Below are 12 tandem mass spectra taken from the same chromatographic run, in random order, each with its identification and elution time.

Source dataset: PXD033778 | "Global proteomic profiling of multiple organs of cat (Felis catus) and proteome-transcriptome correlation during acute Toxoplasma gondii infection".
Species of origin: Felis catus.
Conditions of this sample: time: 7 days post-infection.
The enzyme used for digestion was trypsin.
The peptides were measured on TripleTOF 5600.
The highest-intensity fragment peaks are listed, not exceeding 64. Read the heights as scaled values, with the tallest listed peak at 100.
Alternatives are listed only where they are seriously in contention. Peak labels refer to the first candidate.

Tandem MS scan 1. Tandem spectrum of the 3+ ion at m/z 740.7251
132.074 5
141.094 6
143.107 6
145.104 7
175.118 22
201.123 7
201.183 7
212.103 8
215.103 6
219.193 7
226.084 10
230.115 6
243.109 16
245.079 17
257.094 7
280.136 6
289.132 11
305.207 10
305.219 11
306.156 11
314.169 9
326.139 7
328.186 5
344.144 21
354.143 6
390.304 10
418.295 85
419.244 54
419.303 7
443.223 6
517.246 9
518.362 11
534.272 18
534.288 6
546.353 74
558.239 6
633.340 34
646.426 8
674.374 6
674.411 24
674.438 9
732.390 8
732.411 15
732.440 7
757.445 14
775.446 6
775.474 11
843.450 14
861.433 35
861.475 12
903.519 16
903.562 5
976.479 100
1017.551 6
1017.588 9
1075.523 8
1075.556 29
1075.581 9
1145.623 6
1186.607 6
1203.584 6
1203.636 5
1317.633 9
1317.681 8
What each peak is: {"y1": 175.118, "y2": 306.156, "y3": 419.244, "y4": 534.272, "y5": 633.340, "y6": 732.411, "y7": 861.433, "y8": 976.479, "y9": 1075.556, "y10": 1203.584, "y11": 1317.633, "b1": 418.295, "b2": 546.353, "b3": 674.411, "b4": 775.474, "b5": 903.519, "b6": 1017.551, "b7": 1145.623, "y2-NH3": 289.132, "y4-NH3": 517.246, "y7-H2O": 843.450, "b4-H2O": 757.445, "a1": 390.304, "a2": 518.362, "a3": 646.426, "internal QT-H2O": 212.103, "internal VD": 215.103, "internal QT": 230.115, "internal QN": 243.109, "internal VVD": 314.169, "internal EVV": 328.186, "internal VDE": 344.144}
Sequence: (+304.21)-LQQTQNQVDEVVDIMR
Confidence: 99%
Eluted at 44.3 min

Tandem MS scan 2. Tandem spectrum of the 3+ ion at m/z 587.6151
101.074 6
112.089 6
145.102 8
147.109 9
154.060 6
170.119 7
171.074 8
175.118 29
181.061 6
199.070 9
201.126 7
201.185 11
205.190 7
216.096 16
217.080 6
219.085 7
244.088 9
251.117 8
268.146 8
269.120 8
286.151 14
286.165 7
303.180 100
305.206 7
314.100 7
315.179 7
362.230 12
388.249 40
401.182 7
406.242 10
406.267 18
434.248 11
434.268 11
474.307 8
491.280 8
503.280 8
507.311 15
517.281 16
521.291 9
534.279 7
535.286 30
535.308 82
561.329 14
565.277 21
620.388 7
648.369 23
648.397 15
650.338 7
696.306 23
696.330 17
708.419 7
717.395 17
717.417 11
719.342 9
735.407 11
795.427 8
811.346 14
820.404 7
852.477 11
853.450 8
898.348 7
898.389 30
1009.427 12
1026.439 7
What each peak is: {"y1": 175.118, "y2": 303.180, "y4": 565.277, "y5": 696.306, "y6": 811.346, "y7": 898.389, "y8": 1026.439, "b1": 406.267, "b2": 535.308, "b3": 648.397, "b4": 735.407, "y2-NH3": 286.151, "y3-NH3": 401.182, "y8-NH3": 1009.427, "b4-H2O": 717.417, "a2": 507.311, "a3": 620.388, "internal LS": 201.126, "immonium R-NH3": 112.089}
Sequence: (+304.21)-TELSQSDMFDQR
Confidence: 99%
Eluted at 29.4 min

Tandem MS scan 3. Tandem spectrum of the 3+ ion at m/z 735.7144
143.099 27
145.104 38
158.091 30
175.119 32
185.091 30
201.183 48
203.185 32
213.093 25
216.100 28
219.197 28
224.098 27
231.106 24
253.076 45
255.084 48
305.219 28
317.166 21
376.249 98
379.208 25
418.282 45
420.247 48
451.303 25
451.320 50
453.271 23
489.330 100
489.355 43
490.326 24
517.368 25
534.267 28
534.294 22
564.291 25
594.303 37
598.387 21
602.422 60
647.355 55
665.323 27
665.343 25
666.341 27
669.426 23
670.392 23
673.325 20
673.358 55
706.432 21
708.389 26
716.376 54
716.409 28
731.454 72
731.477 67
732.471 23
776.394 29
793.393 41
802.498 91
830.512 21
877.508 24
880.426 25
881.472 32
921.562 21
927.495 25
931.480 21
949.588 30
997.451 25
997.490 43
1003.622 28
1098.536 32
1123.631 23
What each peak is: {"y1": 175.119, "y3": 379.208, "y5": 594.303, "y6": 665.343, "y7": 793.393, "y9": 997.490, "y10": 1098.536, "b1": 376.249, "b2": 489.330, "b3": 602.422, "b4": 731.454, "b5": 802.498, "y1-NH3": 158.091}
Sequence: (+304.21)-ALLEAFGTTGFQATNFGR
Confidence: 99%
Eluted at 48.0 min

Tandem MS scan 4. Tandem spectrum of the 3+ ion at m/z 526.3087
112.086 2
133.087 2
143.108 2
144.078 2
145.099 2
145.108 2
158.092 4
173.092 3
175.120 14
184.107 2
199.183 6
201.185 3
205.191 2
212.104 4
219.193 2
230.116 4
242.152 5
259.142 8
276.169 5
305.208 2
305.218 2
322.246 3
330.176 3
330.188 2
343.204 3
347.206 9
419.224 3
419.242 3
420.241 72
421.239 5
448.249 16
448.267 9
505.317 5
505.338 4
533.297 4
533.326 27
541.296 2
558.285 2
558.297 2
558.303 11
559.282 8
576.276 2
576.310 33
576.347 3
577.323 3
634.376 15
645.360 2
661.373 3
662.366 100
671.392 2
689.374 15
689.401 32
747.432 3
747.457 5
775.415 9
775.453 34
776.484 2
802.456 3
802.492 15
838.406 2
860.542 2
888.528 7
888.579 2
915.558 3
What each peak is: {"y1": 175.120, "y2": 276.169, "y3": 347.206, "y4": 448.249, "y5": 576.310, "y6": 689.401, "y7": 802.492, "y8": 915.558, "b1": 420.241, "b2": 533.326, "b3": 662.366, "b4": 775.453, "b5": 888.528, "y1-NH3": 158.092, "y2-NH3": 259.142, "y3-NH3": 330.176, "y5-H2O": 558.297, "y5-NH3": 559.282, "y6-H2O": 671.392, "a2": 505.338, "a3": 634.376, "a4": 747.457, "a5": 860.542, "internal TA-CO": 145.099, "internal TA": 173.092, "internal QT-H2O": 212.104, "internal QT": 230.116, "internal IQ": 242.152, "immonium R-NH3": 112.086}
Sequence: (+304.21)-DLELLIQTATR
Confidence: 99%
Eluted at 48.1 min

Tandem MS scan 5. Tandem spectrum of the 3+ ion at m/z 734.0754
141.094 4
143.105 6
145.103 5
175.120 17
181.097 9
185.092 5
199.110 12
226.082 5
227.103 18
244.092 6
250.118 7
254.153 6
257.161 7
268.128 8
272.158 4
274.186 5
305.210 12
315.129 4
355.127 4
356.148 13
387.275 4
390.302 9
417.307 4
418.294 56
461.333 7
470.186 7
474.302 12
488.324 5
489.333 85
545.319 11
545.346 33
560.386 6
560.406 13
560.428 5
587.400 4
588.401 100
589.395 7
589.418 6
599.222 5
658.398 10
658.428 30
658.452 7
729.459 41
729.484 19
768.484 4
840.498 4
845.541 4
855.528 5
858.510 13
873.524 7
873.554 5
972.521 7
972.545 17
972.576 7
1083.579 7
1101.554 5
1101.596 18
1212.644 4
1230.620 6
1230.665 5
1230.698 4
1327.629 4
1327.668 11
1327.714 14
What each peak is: {"y1": 175.120, "y2": 274.186, "y3": 387.275, "y4": 474.302, "y5": 545.346, "y6": 658.428, "y7": 729.459, "y8": 858.510, "y9": 972.545, "y10": 1101.596, "y11": 1230.620, "y12": 1327.668, "b1": 418.294, "b2": 489.333, "b3": 588.401, "b6": 873.524, "y2-NH3": 257.161, "y8-H2O": 840.498, "y10-H2O": 1083.579, "y11-H2O": 1212.644, "b5-H2O": 768.484, "b6-H2O": 855.528, "a1": 390.302, "a2": 461.333, "a3": 560.406, "a6": 845.541, "internal SP": 185.092, "internal EN-H2O": 226.082, "internal PE": 227.103, "internal EN": 244.092, "internal IAS": 272.158, "internal NEA": 315.129, "internal PEEN": 470.186, "cleaved tag": 305.210}
Sequence: (+304.21)-IAVPTSPEENEAIASIVR
Confidence: 99%
Eluted at 41.6 min

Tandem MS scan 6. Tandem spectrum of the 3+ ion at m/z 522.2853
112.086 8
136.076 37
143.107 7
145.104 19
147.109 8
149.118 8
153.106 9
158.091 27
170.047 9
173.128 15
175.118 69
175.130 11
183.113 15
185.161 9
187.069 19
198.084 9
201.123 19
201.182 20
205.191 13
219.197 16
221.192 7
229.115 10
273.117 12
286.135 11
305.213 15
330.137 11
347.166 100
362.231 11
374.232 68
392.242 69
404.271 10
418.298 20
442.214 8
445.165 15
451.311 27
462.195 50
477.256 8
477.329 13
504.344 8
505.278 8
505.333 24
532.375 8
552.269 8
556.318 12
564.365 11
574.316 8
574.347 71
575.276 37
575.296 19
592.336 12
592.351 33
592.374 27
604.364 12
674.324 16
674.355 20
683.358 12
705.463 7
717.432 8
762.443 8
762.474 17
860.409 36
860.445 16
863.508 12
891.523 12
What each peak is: {"y1": 175.118, "y3": 347.166, "y4": 462.195, "y5": 575.276, "y6": 674.355, "y8": 860.409, "b1": 392.242, "b2": 505.333, "b3": 592.351, "b5": 762.474, "b6": 891.523, "y1-NH3": 158.091, "y2-NH3": 273.117, "y3-NH3": 330.137, "y4-NH3": 445.165, "b3-H2O": 574.347, "a2": 477.329, "a3": 564.365, "a6": 863.508, "internal LS-CO": 173.128, "internal LS-H2O": 183.113, "internal GE": 187.069, "internal LS": 201.123, "internal EV": 229.115, "immonium R-NH3": 112.086, "cleaved tag": 305.213}
Sequence: (+304.21)-SLSLGEVLDGDR
Confidence: 99%
Eluted at 38.2 min

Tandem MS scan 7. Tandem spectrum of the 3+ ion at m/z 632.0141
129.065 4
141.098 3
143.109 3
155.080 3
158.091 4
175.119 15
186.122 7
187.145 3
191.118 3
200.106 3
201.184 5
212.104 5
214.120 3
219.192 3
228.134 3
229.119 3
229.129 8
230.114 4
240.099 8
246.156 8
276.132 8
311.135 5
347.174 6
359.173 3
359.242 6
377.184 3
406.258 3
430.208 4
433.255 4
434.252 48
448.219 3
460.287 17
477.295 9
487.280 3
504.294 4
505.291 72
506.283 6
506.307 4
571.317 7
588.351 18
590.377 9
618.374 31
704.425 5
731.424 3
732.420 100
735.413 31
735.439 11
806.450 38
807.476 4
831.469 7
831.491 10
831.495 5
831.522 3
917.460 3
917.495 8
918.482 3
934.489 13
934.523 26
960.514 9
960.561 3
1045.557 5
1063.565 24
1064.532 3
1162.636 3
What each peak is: {"y1": 175.119, "y2": 246.156, "y3": 359.242, "y4": 460.287, "y5": 588.351, "y6": 735.413, "y7": 806.450, "y8": 934.523, "y9": 1063.565, "y10": 1162.636, "b1": 434.252, "b2": 505.291, "b3": 618.374, "b4": 732.420, "b5": 831.491, "b6": 960.514, "y1-NH3": 158.091, "y2-NH3": 229.129, "y5-NH3": 571.317, "y8-NH3": 917.495, "y9-H2O": 1045.557, "b2-H2O": 487.280, "a1": 406.258, "a2": 477.295, "a3": 590.377, "a4": 704.425, "internal NV-CO": 186.122, "internal QT-H2O": 212.104, "internal NV": 214.120, "internal IN": 228.134, "internal VE": 229.119, "internal QT": 230.114, "internal FQ": 276.132, "internal FQT-H2O": 359.173, "internal FQT": 377.184, "internal AFQT": 448.219}
Sequence: (+304.21)-EAINVEQAFQTIAR
Confidence: 99%
Eluted at 44.3 min

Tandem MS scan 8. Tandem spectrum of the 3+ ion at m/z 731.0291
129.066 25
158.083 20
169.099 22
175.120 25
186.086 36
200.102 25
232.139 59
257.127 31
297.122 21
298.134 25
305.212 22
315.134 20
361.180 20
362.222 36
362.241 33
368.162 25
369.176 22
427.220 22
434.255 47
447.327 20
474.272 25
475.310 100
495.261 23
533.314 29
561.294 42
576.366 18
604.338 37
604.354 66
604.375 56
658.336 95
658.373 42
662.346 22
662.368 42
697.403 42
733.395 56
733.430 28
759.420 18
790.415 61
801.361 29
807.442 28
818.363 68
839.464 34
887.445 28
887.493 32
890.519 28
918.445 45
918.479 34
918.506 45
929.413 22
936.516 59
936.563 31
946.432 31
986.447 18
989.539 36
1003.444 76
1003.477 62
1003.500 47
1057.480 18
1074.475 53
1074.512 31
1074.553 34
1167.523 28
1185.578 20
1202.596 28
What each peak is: {"y1": 175.120, "y2": 232.139, "y3": 361.180, "y4": 474.272, "y5": 561.294, "y6": 658.336, "y7": 818.363, "y8": 946.432, "y9": 1003.477, "y10": 1074.512, "b1": 362.241, "b2": 475.310, "b3": 604.354, "b4": 733.395, "b5": 790.415, "b6": 918.479, "b7": 989.539, "y7-NH3": 801.361, "y8-NH3": 929.413, "y9-NH3": 986.447, "y10-NH3": 1057.480, "a2": 447.327, "a3": 576.366, "cleaved tag": 305.212}
Sequence: (+304.21)-GLEEGQAQAGQC(+57.02)PSLEGR
Confidence: 99%
Eluted at 24.3 min

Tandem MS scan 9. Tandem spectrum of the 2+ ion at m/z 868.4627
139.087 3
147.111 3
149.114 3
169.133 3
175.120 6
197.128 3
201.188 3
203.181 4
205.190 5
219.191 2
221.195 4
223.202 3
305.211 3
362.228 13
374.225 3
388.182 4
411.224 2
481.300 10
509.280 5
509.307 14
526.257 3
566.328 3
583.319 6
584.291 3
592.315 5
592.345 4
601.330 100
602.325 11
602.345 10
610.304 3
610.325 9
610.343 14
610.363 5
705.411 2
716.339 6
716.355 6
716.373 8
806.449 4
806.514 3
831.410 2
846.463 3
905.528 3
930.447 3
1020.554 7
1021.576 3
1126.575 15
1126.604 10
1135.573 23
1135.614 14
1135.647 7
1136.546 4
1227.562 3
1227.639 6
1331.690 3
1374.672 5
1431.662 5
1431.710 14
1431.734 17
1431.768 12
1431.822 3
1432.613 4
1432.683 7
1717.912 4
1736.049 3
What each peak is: {"y1": 175.120, "y5": 601.330, "y6": 716.355, "y8": 930.447, "y10": 1126.575, "y11": 1227.639, "y12": 1374.672, "b1": 362.228, "b2": 509.307, "b3": 610.343, "b5": 806.449, "b6": 905.528, "b7": 1020.554, "b8": 1135.573, "b10": 1331.690, "y3-NH3": 388.182, "y5-H2O": 583.319, "y5-NH3": 584.291, "b3-H2O": 592.345, "a2": 481.300, "internal PV-CO": 169.133, "internal PV": 197.128, "cleaved tag": 305.211}
Sequence: (+304.21)-GFTPVVDDPVTER
Confidence: 99%
Eluted at 30.9 min

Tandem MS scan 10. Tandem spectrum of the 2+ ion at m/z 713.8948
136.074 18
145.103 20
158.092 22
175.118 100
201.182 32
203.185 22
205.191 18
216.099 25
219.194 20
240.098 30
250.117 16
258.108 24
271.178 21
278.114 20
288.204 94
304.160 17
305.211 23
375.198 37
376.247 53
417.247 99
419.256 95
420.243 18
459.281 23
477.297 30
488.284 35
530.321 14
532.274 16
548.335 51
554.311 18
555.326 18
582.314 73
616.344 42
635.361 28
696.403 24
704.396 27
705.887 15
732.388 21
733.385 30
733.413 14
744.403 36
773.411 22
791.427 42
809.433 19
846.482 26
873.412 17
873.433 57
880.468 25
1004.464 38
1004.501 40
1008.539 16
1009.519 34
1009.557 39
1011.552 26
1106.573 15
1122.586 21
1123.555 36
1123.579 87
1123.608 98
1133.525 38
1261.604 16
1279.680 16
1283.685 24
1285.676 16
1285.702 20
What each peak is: {"y1": 175.118, "y2": 288.204, "y3": 417.247, "y4": 532.274, "y6": 732.388, "y8": 1008.539, "b1": 419.256, "b2": 582.314, "y1-NH3": 158.092, "y2-NH3": 271.178, "immonium Y": 136.074, "cleaved tag": 305.211}
Sequence: (+304.21)-NYITVDELR
Confidence: 99%
Eluted at 31.2 min

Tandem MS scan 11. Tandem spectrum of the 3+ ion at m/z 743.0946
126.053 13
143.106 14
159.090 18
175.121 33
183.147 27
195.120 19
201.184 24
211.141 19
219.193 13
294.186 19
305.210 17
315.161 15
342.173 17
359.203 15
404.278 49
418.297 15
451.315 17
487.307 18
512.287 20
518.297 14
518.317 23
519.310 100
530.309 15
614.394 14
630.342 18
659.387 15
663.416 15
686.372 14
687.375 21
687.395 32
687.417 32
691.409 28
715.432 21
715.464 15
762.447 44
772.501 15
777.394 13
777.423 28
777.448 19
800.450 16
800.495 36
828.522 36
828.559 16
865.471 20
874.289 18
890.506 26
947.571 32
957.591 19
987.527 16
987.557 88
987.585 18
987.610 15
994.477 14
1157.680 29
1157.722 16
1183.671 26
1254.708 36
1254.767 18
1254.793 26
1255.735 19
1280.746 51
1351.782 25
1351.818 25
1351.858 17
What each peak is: {"y1": 175.121, "y3": 359.203, "y7": 777.423, "y8": 890.506, "y9": 987.557, "y11": 1183.671, "y12": 1280.746, "b1": 404.278, "b2": 519.310, "b4": 687.395, "b5": 800.495, "y3-NH3": 342.173, "y5-NH3": 512.287, "y14-NH3^2": 762.447, "cleaved tag": 305.210}
Sequence: (+304.21)-VDPALFPPVPLFTAVPSR
Confidence: 99%
Eluted at 51.3 min

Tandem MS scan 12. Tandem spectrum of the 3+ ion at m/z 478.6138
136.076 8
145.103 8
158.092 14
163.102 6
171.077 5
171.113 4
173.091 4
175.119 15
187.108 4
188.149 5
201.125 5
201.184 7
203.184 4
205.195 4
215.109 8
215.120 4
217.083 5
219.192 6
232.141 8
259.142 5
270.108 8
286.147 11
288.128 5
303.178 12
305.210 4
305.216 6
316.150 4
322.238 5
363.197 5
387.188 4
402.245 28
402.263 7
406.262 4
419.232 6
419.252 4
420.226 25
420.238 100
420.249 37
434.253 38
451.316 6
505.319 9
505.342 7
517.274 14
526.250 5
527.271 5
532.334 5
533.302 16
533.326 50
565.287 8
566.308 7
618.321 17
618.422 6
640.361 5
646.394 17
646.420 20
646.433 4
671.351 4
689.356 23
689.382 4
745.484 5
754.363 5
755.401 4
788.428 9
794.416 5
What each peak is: {"y1": 175.119, "y2": 232.141, "y3": 303.178, "y4": 402.245, "y5": 517.274, "y5^2": 259.142, "y6": 618.321, "y7": 689.356, "y8": 788.428, "b1": 420.238, "b2": 533.326, "b3": 646.420, "b4": 745.484, "y1-NH3": 158.092, "y3-NH3": 286.147, "y7-H2O": 671.351, "a2": 505.319, "a3": 618.422, "internal VA": 171.113, "internal AT": 173.091, "internal TD": 217.083, "internal TDV": 316.150, "internal VATD": 387.188}
Sequence: (+304.21)-DILVATDVAGR
Confidence: 99%
Eluted at 32.1 min